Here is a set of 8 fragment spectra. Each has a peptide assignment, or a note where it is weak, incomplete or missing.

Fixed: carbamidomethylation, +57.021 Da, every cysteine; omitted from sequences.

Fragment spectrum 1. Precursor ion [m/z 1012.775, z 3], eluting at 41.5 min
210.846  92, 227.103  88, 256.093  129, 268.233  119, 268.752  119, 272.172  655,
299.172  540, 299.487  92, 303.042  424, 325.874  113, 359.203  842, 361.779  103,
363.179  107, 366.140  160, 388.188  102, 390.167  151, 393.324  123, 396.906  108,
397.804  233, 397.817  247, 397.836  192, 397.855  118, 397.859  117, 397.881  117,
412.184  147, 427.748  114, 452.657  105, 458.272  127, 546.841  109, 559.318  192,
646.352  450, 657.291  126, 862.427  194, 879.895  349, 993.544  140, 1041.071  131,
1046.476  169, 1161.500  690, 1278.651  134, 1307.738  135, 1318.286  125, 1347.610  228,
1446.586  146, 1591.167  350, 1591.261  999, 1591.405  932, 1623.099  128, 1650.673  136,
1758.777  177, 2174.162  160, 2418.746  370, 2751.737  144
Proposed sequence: GIQLYDTPYEPEGQSVDS[Phospho]DSESTVSPR, probability 0.90
Fragment annotation:
210.846  92 ?, 227.103  88 ?, 256.093  129 ?, 268.233  119 ?, 268.752  119 ?, 272.172  655 y2,
299.172  540 b3, 299.487  92 ?, 303.042  424 ?, 325.874  113 ?, 359.203  842 y3, 361.779  103 ?,
363.179  107 ?, 366.140  160 ?, 388.188  102 ?, 390.167  151 int PYE, 393.324  123 ?, 396.906  108 ?,
397.804  233 ?, 397.817  247 ?, 397.836  192 ?, 397.855  118 ?, 397.859  117 ?, 397.881  117 ?,
412.184  147 int PEGQ, 427.748  114 ?, 452.657  105 ?, 458.272  127 y4, 546.841  109 ?, 559.318  192 y5,
646.352  450 y6, 657.291  126 ?, 862.427  194 y8, 879.895  349 y17-H3PO4++, 993.544  140 ?, 1041.071  131 ?,
1046.476  169 y10-H3PO4, 1161.500  690 y11-H3PO4, 1278.651  134 ?, 1307.738  135 ?, 1318.286  125 ?, 1347.610  228 y13-H3PO4,
1446.586  146 ?, 1591.167  350 ?, 1591.261  999 ?, 1591.405  932 ?, 1623.099  128 ?, 1650.673  136 ?,
1758.777  177 y17-H3PO4, 2174.162  160 ?, 2418.746  370 ?, 2751.737  144 ?

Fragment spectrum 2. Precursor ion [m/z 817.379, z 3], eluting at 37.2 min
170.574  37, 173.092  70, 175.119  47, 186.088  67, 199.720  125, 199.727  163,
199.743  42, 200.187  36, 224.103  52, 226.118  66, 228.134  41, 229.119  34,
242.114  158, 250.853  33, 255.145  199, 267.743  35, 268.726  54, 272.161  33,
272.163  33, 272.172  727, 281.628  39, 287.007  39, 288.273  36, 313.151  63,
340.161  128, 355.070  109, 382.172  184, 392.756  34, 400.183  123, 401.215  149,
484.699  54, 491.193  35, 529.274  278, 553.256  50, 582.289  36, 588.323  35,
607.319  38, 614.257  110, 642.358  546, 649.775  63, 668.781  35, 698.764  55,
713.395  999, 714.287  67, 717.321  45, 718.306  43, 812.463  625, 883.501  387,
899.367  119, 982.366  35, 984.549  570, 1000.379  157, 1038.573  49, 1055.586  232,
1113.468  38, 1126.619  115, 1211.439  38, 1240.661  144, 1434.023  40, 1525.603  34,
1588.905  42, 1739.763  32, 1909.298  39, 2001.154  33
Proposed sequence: ASTAS[Phospho]PCNNNINAATAVALQEPR, probability 0.80; alternatively AS[Phospho]TASPCNNNINAATAVALQEPR, probability 0.10; alternatively AST[Phospho]ASPCNNNINAATAVALQEPR, probability 0.05
Localization is not certain.
Fragment annotation under the best match:
170.574  37 ?, 173.092  70 int TA, 175.119  47 y1, 186.088  67 int NA, 199.720  125 ?, 199.727  163 ?,
199.743  42 ?, 200.187  36 ?, 224.103  52 ?, 226.118  66 ?, 228.134  41 int NI, 229.119  34 ?,
242.114  158 b3-H2O, 250.853  33 ?, 255.145  199 y2-NH3, 267.743  35 ?, 268.726  54 ?, 272.161  33 int TAV,
272.163  33 ?, 272.172  727 y2, 281.628  39 ?, 287.007  39 ?, 288.273  36 ?, 313.151  63 b4-H2O,
340.161  128 ?, 355.070  109 ?, 382.172  184 ?, 392.756  34 ?, 400.183  123 b5-H3PO4, 401.215  149 y3,
484.699  54 ?, 491.193  35 ?, 529.274  278 y4, 553.256  50 ?, 582.289  36 ?, 588.323  35 ?,
607.319  38 ?, 614.257  110 ?, 642.358  546 y5, 649.775  63 ?, 668.781  35 ?, 698.764  55 ?,
713.395  999 y6, 714.287  67 ?, 717.321  45 ?, 718.306  43 ?, 812.463  625 y7, 883.501  387 y8,
899.367  119 ?, 982.366  35 ?, 984.549  570 y9, 1000.379  157 ?, 1038.573  49 ?, 1055.586  232 y10,
1113.468  38 ?, 1126.619  115 y11, 1211.439  38 ?, 1240.661  144 y12, 1434.023  40 ?, 1525.603  34 ?,
1588.905  42 ?, 1739.763  32 ?, 1909.298  39 ?, 2001.154  33 ?

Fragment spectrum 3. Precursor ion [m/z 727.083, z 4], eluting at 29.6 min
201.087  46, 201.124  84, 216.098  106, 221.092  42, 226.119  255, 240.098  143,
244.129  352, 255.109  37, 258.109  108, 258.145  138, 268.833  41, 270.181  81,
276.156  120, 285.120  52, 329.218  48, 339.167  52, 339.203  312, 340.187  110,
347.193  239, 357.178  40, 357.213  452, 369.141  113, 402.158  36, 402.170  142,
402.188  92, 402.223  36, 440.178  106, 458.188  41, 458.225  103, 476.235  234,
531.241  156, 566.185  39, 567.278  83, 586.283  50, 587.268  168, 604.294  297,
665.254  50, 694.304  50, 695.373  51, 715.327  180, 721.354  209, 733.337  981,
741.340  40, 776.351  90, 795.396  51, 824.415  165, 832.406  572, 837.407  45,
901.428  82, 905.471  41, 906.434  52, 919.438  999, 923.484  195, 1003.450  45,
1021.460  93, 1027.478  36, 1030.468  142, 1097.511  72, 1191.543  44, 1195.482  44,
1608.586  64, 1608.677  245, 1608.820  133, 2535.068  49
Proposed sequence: DKLPS[Phospho]TAEVKEDSAYGSQSVEQEAEK, probability 0.55; alternatively DKLPST[Phospho]AEVKEDSAYGSQSVEQEAEK, probability 0.45
Localization is not certain.
Fragment annotation under the best match:
201.087  46 int AE, 201.124  84 ?, 216.098  106 int SQ, 221.092  42 int YG, 226.119  255 b2-H2O, 240.098  143 int EQ-H2O,
244.129  352 b2, 255.109  37 ?, 258.109  108 int EQ, 258.145  138 y2-H2O, 268.833  41 ?, 270.181  81 ?,
276.156  120 y2, 285.120  52 ?, 329.218  48 a3, 339.167  52 int VEQ-H2O, 339.203  312 b3-H2O, 340.187  110 b3-NH3,
347.193  239 y3, 357.178  40 int VEQ, 357.213  452 b3, 369.141  113 ?, 402.158  36 ?, 402.170  142 ?,
402.188  92 ?, 402.223  36 ?, 440.178  106 ?, 458.188  41 int EQEA, 458.225  103 y4-H2O, 476.235  234 y4,
531.241  156 ?, 566.185  39 int PS[Phospho]TAE, 567.278  83 ?, 586.283  50 y5-H2O, 587.268  168 y5-NH3, 604.294  297 y5,
665.254  50 int PS[Phospho]TAEV, 694.304  50 ?, 695.373  51 b7-H3PO4, 715.327  180 y6-H2O, 721.354  209 ?, 733.337  981 y6,
741.340  40 ?, 776.351  90 b14++, 795.396  51 ?, 824.415  165 b8-H3PO4, 832.406  572 y7, 837.407  45 b16-H3PO4++,
901.428  82 y8-H2O, 905.471  41 ?, 906.434  52 ?, 919.438  999 y8, 923.484  195 b9-H3PO4, 1003.450  45 b9-H2O,
1021.460  93 b9, 1027.478  36 ?, 1030.468  142 y9-NH3, 1097.511  72 ?, 1191.543  44 y11, 1195.482  44 ?,
1608.586  64 ?, 1608.677  245 ?, 1608.820  133 ?, 2535.068  49 ?

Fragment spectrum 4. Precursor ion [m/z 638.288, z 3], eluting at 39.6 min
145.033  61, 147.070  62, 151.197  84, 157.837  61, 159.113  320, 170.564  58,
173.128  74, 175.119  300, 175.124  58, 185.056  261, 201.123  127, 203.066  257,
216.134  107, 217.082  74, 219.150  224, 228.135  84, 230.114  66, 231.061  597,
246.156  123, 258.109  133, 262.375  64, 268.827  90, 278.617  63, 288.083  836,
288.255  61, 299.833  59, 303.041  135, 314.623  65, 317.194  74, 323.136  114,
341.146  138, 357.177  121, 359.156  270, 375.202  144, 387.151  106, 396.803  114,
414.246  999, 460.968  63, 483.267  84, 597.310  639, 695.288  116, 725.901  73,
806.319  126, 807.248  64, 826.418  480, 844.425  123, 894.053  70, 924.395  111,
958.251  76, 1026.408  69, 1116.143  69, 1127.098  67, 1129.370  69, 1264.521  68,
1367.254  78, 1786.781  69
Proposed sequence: DDGVFVQEVTQNS[Phospho]PAAR, probability 0.99
Fragment annotation:
145.033  61 ?, 147.070  62 ?, 151.197  84 ?, 157.837  61 ?, 159.113  320 ?, 170.564  58 ?,
173.128  74 int VT-CO, 175.119  300 y1, 175.124  58 ?, 185.056  261 ?, 201.123  127 int VT, 203.066  257 a2,
216.134  107 ?, 217.082  74 ?, 219.150  224 ?, 228.135  84 int VQ, 230.114  66 int TQ, 231.061  597 b2,
246.156  123 y2, 258.109  133 int QE, 262.375  64 ?, 268.827  90 ?, 278.617  63 ?, 288.083  836 b3,
288.255  61 ?, 299.833  59 ?, 303.041  135 ?, 314.623  65 ?, 317.194  74 y3, 323.136  114 ?,
341.146  138 ?, 357.177  121 int VQE, 359.156  270 a4, 375.202  144 int FVQ, 387.151  106 b4, 396.803  114 ?,
414.246  999 y4, 460.968  63 ?, 483.267  84 y5-H3PO4, 597.310  639 y6-H3PO4, 695.288  116 y6, 725.901  73 ?,
806.319  126 y7-NH3, 807.248  64 ?, 826.418  480 y8-H3PO4, 844.425  123 ?, 894.053  70 ?, 924.395  111 y8,
958.251  76 ?, 1026.408  69 ?, 1116.143  69 ?, 1127.098  67 ?, 1129.370  69 ?, 1264.521  68 ?,
1367.254  78 ?, 1786.781  69 ?

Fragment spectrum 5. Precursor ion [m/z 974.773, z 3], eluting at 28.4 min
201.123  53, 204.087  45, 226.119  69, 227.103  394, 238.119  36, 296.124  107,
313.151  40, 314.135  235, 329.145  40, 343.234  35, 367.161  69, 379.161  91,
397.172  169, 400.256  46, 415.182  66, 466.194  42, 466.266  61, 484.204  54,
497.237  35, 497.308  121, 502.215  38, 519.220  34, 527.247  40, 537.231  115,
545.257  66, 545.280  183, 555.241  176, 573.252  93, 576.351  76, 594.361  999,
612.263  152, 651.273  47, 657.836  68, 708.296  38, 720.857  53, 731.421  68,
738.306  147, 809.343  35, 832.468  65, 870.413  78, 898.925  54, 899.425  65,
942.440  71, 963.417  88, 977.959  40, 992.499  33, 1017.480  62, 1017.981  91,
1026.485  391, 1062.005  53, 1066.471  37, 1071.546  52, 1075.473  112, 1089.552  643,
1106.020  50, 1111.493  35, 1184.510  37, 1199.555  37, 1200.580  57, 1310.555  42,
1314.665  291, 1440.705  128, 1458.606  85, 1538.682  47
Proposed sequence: SLPESTSAPASGPSDGS[Phospho]PQPCTHPPGPVK, probability 0.99
Fragment annotation:
201.123  53 b2, 204.087  45 ?, 226.119  69 int PQ, 227.103  394 int PE, 238.119  36 ?, 296.124  107 int PES-H2O,
313.151  40 int PASG, 314.135  235 int PES, 329.145  40 int SGPS, 343.234  35 y3, 367.161  69 ?, 379.161  91 ?,
397.172  169 ?, 400.256  46 y4, 415.182  66 int PEST, 466.194  42 ?, 466.266  61 ?, 484.204  54 ?,
497.237  35 int PASGPS, 497.308  121 y5, 502.215  38 int PESTS, 519.220  34 ?, 527.247  40 ?, 537.231  115 ?,
545.257  66 ?, 545.280  183 y10++, 555.241  176 ?, 573.252  93 int PESTSA, 576.351  76 ?, 594.361  999 y6,
612.263  152 ?, 651.273  47 ?, 657.836  68 y12++, 708.296  38 ?, 720.857  53 y14-H3PO4++, 731.421  68 y7,
738.306  147 ?, 809.343  35 ?, 832.468  65 y8, 870.413  78 b9, 898.925  54 y18-H3PO4++, 899.425  65 y18-H3PO4++ 13C,
942.440  71 y19-H3PO4++, 963.417  88 ?, 977.959  40 y20-H3PO4++, 992.499  33 y9, 1017.480  62 ?, 1017.981  91 ?,
1026.485  391 y21-H3PO4++, 1062.005  53 y22-H3PO4++, 1066.471  37 y21-H2O++, 1071.546  52 y10-H2O, 1075.473  112 y21++, 1089.552  643 y10,
1106.020  50 ?, 1111.493  35 ?, 1184.510  37 ?, 1199.555  37 y25-H3PO4++, 1200.580  57 y11-NH3, 1310.555  42 ?,
1314.665  291 y12, 1440.705  128 y14-H3PO4, 1458.606  85 ?, 1538.682  47 y14

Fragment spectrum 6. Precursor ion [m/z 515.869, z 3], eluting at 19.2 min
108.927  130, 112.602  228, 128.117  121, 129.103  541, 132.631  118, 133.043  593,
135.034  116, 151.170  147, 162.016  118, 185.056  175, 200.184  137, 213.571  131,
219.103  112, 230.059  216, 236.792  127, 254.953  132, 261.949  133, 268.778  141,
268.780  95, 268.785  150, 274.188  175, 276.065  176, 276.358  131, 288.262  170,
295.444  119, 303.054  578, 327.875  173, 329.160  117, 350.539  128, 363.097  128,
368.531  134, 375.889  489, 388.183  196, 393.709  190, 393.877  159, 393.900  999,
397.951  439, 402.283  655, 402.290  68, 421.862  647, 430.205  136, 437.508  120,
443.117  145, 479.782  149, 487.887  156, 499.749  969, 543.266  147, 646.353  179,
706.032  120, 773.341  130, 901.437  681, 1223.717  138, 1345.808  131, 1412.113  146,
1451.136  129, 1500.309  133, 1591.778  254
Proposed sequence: CDSSPDS[Phospho]AEDVRK, probability 0.99
Fragment annotation:
108.927  130 ?, 112.602  228 ?, 128.117  121 ?, 129.103  541 y1-H2O, 132.631  118 ?, 133.043  593 a1,
135.034  116 ?, 151.170  147 ?, 162.016  118 ?, 185.056  175 ?, 200.184  137 ?, 213.571  131 ?,
219.103  112 ?, 230.059  216 ?, 236.792  127 ?, 254.953  132 ?, 261.949  133 ?, 268.778  141 ?,
268.780  95 ?, 268.785  150 ?, 274.188  175 ?, 276.065  176 b2, 276.358  131 ?, 288.262  170 ?,
295.444  119 ?, 303.054  578 ?, 327.875  173 ?, 329.160  117 ?, 350.539  128 ?, 363.097  128 b3,
368.531  134 ?, 375.889  489 ?, 388.183  196 ?, 393.709  190 y7-H3PO4++, 393.877  159 ?, 393.900  999 ?,
397.951  439 ?, 402.283  655 y3, 402.290  68 ?, 421.862  647 ?, 430.205  136 ?, 437.508  120 ?,
443.117  145 ?, 479.782  149 ?, 487.887  156 ?, 499.749  969 y9-H3PO4++, 543.266  147 y10-H3PO4++, 646.353  179 y5,
706.032  120 ?, 773.341  130 ?, 901.437  681 y8-H3PO4, 1223.717  138 ?, 1345.808  131 ?, 1412.113  146 ?,
1451.136  129 ?, 1500.309  133 ?, 1591.778  254 ?

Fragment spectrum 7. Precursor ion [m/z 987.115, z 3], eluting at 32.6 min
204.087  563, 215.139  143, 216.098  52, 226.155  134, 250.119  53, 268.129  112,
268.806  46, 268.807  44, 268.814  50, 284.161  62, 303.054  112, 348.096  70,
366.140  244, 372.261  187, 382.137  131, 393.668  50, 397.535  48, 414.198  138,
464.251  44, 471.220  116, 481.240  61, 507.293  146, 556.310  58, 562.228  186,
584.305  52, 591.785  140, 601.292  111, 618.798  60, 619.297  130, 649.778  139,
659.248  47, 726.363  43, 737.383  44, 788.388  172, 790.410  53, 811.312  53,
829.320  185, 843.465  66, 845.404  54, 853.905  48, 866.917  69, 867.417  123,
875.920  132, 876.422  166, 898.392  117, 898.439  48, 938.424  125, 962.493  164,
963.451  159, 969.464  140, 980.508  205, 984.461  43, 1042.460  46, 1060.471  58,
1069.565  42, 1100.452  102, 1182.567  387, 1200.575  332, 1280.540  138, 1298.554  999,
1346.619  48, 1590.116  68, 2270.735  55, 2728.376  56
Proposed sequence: TLS[Phospho]PTPASATAPTSQGIPTSDEEST[Phospho]PKK, probability 0.55; alternatively TLS[Phospho]PTPASATAPTSQGIPTSDEES[Phospho]TPKK, probability 0.30
Localization is not certain.
Fragment annotation under the best match:
204.087  563 ?, 215.139  143 b2, 216.098  52 ?, 226.155  134 ?, 250.119  53 ?, 268.129  112 ?,
268.806  46 ?, 268.807  44 ?, 268.814  50 ?, 284.161  62 b3-H3PO4, 303.054  112 ?, 348.096  70 ?,
366.140  244 ?, 372.261  187 y3, 382.137  131 b3, 393.668  50 ?, 397.535  48 ?, 414.198  138 int PTSQ,
464.251  44 ?, 471.220  116 int PTSQG, 481.240  61 ?, 507.293  146 ?, 556.310  58 ?, 562.228  186 b5-H2O,
584.305  52 int PTSQGI, 591.785  140 ?, 601.292  111 ?, 618.798  60 ?, 619.297  130 ?, 649.778  139 y11++,
659.248  47 int PTSDEE, 726.363  43 ?, 737.383  44 b8-H3PO4, 788.388  172 ?, 790.410  53 ?, 811.312  53 ?,
829.320  185 ?, 843.465  66 ?, 845.404  54 ?, 853.905  48 ?, 866.917  69 ?, 867.417  123 ?,
875.920  132 ?, 876.422  166 ?, 898.392  117 y7, 898.439  48 ?, 938.424  125 ?, 962.493  164 ?,
963.451  159 ?, 969.464  140 ?, 980.508  205 b11-H3PO4, 984.461  43 ?, 1042.460  46 ?, 1060.471  58 b11-H2O,
1069.565  42 ?, 1100.452  102 y9, 1182.567  387 ?, 1200.575  332 y11-H3PO4, 1280.540  138 y11-H2O, 1298.554  999 y11,
1346.619  48 ?, 1590.116  68 ?, 2270.735  55 ?, 2728.376  56 ?

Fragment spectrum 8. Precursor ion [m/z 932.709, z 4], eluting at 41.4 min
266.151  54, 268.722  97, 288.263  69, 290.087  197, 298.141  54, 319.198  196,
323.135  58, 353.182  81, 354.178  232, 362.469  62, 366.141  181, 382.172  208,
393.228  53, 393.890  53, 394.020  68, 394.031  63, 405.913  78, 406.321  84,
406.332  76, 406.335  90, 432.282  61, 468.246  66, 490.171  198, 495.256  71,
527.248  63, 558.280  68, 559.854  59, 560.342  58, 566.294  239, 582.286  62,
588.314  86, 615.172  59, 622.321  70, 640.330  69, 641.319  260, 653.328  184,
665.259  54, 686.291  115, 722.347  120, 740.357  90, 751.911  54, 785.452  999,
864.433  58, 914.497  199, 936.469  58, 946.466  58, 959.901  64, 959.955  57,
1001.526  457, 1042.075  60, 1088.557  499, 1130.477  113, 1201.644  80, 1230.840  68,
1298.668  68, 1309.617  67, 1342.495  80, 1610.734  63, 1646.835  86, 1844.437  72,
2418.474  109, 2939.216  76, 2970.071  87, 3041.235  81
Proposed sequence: LVSPPASAAASS[Phospho]PSSSPSPQPVSELDLSSEPQQLTAK, probability 0.15; alternatively LVSPPASAAASSPSSS[Phospho]PSPQPVSELDLSSEPQQLTAK, probability 0.10; alternatively LVSPPASAAASSPSSSPS[Phospho]PQPVSELDLSSEPQQLTAK, probability 0.10; alternatively LVS[Phospho]PPASAAASSPSSSPSPQPVSELDLSSEPQQLTAK, probability 0.05
Localization is not certain.
Fragment annotation under the best match:
266.151  54 int PPA, 268.722  97 ?, 288.263  69 ?, 290.087  197 ?, 298.141  54 ?, 319.198  196 y3,
323.135  58 ?, 353.182  81 int SPPA, 354.178  232 int PQQ, 362.469  62 ?, 366.141  181 ?, 382.172  208 ?,
393.228  53 y7++, 393.890  53 ?, 394.020  68 ?, 394.031  63 ?, 405.913  78 ?, 406.321  84 ?,
406.332  76 ?, 406.335  90 ?, 432.282  61 y4, 468.246  66 ?, 490.171  198 ?, 495.256  71 int PPASAA,
527.248  63 ?, 558.280  68 ?, 559.854  59 ?, 560.342  58 y5, 566.294  239 ?, 582.286  62 ?,
588.314  86 ?, 615.172  59 ?, 622.321  70 ?, 640.330  69 ?, 641.319  260 int PVSELD, 653.328  184 ?,
665.259  54 ?, 686.291  115 ?, 722.347  120 ?, 740.357  90 ?, 751.911  54 ?, 785.452  999 y7,
864.433  58 y16-NH3++, 914.497  199 y8, 936.469  58 ?, 946.466  58 ?, 959.901  64 ?, 959.955  57 ?,
1001.526  457 y9, 1042.075  60 ?, 1088.557  499 y10, 1130.477  113 ?, 1201.644  80 y11, 1230.840  68 ?,
1298.668  68 y12-H2O, 1309.617  67 ?, 1342.495  80 ?, 1610.734  63 ?, 1646.835  86 ?, 1844.437  72 ?,
2418.474  109 ?, 2939.216  76 ?, 2970.071  87 ?, 3041.235  81 ?

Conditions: Organism: Homo sapiens. Conditions of this sample: strain: U2OS expressing HA-RelA; material: HA-RelA immunoprecipitate from cell lysate; genotype: stable HA-RelA expression; extract: TiO2 phosphopeptide enrichment; medium: DMEM with 10% fetal bovine serum. The peptides come from proteins digested with trypsin. Fragmentation: CID; instrument: Q Exactive HF.